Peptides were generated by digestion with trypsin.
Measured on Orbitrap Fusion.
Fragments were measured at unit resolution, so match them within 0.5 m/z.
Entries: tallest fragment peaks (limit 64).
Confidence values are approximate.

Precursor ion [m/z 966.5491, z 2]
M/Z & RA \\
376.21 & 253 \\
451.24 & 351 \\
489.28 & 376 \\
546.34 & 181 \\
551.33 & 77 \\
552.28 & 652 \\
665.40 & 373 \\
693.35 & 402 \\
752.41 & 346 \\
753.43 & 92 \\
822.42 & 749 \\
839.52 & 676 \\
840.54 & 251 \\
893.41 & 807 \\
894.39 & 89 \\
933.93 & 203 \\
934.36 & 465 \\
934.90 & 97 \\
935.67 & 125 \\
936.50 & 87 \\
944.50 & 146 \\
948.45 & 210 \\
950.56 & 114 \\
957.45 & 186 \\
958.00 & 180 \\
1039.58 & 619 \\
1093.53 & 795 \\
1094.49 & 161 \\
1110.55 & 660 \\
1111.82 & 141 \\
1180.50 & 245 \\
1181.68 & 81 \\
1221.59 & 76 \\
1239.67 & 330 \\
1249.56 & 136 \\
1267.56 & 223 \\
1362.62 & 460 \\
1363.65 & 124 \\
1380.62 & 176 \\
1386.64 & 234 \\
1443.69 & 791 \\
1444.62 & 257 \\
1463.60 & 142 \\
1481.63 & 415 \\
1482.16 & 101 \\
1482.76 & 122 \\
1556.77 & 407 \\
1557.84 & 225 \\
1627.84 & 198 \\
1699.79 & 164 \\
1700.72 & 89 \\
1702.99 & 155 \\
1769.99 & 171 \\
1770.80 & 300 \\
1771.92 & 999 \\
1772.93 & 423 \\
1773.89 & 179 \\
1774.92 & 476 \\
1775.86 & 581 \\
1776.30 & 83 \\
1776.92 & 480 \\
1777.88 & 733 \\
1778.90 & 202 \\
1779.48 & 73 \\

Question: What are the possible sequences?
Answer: (tmtpro)-ALGFEAAESSLTK(tmtpro) (99%)

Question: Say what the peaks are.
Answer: y1 451.24; y2 552.28; y3 665.40; y4 752.41; y5 839.52; y7 1039.58; y8 1110.55; y9 1239.67; y10 1386.64; y11 1443.69; y12 1556.77; b1 376.21; b2 489.28; b3 546.34; b4 693.35; b5 822.42; b6 893.41; b8 1093.53; b9 1180.50; b10 1267.56; b11 1380.62; b12 1481.63; y6-H2O 950.56; y9-H2O 1221.59; b10-H2O 1249.56; b11-H2O 1362.62; parent-H2O 2+ 957.45; y4 isotope 753.43; y5 isotope 840.54; b6 isotope 894.39; b8 isotope 1094.49; b9 isotope 1181.68; b11-H2O isotope 1363.65; y11 isotope 1444.62; y12 isotope 1557.84

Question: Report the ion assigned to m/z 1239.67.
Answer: The m/z 1239.67 peak is y9, meaning the last 9 residues (EAAESSLTK), charge 1+.

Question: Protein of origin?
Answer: BPI fold-containing family B member 1 (BPIFB1, A0A5F8A3R2), residues 500 to 512; number of other genes with the same peptide: 1.

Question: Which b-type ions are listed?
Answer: b1, b2, b3, b4, b5, b6, b8, b9, b10, b11 and b12.

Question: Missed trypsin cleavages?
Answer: No missed sites.